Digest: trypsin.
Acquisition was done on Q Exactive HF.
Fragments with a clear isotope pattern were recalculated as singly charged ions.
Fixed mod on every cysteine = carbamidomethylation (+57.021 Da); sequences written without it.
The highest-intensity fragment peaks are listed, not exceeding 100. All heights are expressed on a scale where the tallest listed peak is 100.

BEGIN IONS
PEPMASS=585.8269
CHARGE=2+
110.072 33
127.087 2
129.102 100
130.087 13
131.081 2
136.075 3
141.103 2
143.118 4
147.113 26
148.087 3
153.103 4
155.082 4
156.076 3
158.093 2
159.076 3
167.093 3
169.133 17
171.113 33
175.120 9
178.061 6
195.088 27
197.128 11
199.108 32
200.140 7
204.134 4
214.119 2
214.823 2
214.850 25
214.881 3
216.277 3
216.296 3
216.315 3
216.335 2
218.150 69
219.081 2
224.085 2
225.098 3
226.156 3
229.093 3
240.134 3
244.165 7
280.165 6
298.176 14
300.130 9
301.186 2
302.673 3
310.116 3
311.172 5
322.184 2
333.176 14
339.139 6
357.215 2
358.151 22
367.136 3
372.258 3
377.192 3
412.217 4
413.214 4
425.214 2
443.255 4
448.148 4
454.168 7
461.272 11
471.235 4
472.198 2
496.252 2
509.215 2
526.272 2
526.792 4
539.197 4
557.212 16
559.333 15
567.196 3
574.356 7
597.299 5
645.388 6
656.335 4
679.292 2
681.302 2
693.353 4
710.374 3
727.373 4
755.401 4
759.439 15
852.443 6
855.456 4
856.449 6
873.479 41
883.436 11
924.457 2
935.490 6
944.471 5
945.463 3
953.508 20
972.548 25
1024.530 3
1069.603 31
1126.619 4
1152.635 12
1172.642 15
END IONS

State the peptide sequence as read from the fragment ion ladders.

Neutral precursor mass: 1169.639 Da, from m/z 585.8269 at charge 2+.

y series, C-terminal residue first, counted from water plus a proton (19.018):
y1 147.113: +128.095 = K
y2 218.150: +71.037 = A
y3 333.176: +115.026 = D
y4 461.272: +128.096 = K
y5 574.356: +113.084 = L/I
y6 645.388: +71.032 = A
y7 759.439: +114.051 = N
y8 873.479: +114.040 = N
y9 972.548: +99.069 = V
y10 1069.603: +97.055 = P
End of the y ladder to MH+: 101.04 = T

b-ion series, N-terminus onward, starting at 1.007 (a proton):
b2 199.108: +198.101 = a gap that could be P + T
b3 298.176: +99.068 = V
b4 412.217: +114.041 = N
b6 597.299: +185.082 = a gap that could be A + N, or G + Q
b? 953.508: +356.209 = residues not identified by this step
Gap from the last b ion to MH+ - H2O: 199.13 = a gap that could be A + K

The assignment is TPVNNALKDAK, and calculation gives its mass as 1169.640 Da. The steps do not tell L from I, so the letters chosen there are not shown by the ladders.

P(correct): 0.99
Interpreted peaks:
147.11,y1
218.15,y2
333.18,y3
461.27,y4
574.36,y5
645.39,y6
759.44,y7
873.48,y8
972.55,y9
1069.60,y10
199.11,b2
298.18,b3
412.22,b4
597.30,b6
953.51,b9
129.10,y1-18
130.09,y1-17
200.14,y2-18
856.45,y8-17
526.79,y10-17^2
280.17,b3-18
693.35,b7-17
935.49,b9-18
171.11,a2
169.13,int(PV-28)
197.13,int(PV)
214.12,int(VN)
229.09,int(NN)
300.13,int(NNA)
311.17,int(PVN)
357.22,int(LKD)
413.21,int(NNAL)
425.21,int(PVNN)
496.25,int(PVNNA)